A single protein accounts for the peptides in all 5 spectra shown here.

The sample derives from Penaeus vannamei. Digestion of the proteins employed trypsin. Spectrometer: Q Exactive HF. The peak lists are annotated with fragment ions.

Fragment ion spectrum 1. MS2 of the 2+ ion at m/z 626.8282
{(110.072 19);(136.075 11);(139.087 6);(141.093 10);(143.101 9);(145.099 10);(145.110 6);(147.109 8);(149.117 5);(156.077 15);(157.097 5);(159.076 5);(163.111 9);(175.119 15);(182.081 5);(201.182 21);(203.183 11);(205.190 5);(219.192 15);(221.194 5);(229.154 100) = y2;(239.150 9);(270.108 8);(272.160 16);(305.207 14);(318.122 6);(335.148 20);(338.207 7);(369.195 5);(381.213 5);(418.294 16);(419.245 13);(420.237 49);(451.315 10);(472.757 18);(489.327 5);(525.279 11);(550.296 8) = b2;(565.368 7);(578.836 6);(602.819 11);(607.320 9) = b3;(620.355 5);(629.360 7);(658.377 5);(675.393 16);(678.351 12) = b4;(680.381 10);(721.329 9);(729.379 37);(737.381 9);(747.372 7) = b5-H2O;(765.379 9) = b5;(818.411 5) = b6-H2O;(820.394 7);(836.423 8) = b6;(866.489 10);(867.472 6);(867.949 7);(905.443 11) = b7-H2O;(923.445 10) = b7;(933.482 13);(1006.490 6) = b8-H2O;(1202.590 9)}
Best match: (itraq8)-NMGASASTPL
Reliability: 0.99

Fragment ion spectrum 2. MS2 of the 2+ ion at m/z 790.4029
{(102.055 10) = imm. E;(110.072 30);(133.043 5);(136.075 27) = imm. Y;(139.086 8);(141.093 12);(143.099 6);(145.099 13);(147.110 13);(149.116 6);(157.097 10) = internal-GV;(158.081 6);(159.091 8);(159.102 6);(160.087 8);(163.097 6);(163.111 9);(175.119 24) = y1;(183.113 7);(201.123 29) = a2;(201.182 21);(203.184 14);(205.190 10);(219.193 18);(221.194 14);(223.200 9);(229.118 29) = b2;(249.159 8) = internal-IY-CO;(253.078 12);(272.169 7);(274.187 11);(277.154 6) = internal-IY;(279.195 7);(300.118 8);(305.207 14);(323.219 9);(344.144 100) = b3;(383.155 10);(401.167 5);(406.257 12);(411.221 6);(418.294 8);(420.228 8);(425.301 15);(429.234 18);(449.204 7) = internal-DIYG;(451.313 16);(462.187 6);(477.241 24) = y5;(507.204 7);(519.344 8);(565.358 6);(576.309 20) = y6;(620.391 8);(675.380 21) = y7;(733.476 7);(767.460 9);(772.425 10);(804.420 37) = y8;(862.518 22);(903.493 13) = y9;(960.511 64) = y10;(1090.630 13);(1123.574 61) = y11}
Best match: LDDIYGVEVVGGSTR
Reliability: 0.99

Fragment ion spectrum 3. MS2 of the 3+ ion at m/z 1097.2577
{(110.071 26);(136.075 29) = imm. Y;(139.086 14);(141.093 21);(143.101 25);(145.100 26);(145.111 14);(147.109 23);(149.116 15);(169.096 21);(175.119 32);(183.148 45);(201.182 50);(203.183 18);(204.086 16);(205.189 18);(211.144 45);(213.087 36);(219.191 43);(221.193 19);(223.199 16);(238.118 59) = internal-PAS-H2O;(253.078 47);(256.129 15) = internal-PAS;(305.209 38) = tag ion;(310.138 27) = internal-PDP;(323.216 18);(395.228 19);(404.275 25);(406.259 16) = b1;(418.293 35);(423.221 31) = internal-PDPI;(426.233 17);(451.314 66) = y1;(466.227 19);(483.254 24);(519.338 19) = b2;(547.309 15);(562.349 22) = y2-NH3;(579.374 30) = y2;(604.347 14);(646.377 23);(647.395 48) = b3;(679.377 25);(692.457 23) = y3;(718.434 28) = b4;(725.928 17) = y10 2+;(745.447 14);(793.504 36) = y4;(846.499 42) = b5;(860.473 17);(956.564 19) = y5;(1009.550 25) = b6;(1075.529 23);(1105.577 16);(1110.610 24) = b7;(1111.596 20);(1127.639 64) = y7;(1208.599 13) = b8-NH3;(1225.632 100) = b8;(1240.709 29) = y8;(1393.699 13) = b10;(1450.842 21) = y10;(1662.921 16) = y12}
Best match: (itraq8)-TLQAQYTDPASFPDPIIGNYTIQK(itraq8)
Reliability: 0.99

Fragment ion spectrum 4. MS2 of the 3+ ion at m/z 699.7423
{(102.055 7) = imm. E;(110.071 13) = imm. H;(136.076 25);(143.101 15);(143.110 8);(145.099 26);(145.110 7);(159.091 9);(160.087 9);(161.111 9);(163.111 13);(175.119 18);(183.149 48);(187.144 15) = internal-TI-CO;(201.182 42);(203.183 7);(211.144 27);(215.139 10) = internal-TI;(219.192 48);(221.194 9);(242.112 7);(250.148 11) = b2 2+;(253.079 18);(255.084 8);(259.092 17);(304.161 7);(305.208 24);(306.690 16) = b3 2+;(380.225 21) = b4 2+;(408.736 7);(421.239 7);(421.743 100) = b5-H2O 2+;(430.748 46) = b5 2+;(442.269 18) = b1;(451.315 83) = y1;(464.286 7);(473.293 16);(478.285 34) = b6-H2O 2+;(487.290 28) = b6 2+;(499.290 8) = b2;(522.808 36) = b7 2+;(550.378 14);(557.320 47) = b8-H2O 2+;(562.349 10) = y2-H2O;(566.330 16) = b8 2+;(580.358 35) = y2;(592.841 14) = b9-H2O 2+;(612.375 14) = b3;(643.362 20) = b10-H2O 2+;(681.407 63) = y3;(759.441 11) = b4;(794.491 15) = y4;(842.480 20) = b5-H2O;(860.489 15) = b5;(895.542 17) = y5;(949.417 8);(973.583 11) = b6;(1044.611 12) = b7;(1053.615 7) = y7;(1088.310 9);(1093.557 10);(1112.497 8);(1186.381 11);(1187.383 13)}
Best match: (itraq8)-HGLFTIASATLTEK(itraq8)
Reliability: 0.99

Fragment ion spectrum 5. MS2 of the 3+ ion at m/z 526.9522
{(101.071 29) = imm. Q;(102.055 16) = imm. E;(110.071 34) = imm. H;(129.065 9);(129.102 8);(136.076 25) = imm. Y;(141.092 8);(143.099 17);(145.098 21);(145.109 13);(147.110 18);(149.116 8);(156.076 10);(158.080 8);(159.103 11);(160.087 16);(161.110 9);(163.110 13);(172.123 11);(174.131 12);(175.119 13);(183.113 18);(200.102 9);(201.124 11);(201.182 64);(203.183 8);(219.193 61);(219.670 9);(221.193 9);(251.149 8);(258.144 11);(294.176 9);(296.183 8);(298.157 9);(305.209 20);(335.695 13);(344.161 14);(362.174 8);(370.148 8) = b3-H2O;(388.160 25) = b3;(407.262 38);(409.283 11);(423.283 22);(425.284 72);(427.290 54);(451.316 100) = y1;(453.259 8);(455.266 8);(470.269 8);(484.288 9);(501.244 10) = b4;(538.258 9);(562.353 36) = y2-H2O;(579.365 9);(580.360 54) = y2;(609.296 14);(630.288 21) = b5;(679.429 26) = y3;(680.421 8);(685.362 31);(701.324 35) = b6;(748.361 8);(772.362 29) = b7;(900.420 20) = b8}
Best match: YSHLEAAQVEK(itraq8)
Reliability: 0.99

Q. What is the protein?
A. Heat shock protein (C7M84_002199, A0A3R7MCL9).

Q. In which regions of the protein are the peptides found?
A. LDDIYGVEVVGGSTR (27-41), TLQAQYTDPASFPDPIIGNYTIQK (135-158), HGLFTIASATLTEK (179-192), YSHLEAAQVEK (410-420), NMGASASTPL (435-444).

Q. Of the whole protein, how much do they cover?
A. The protein has 522 residues and they cover 74 of them (14%).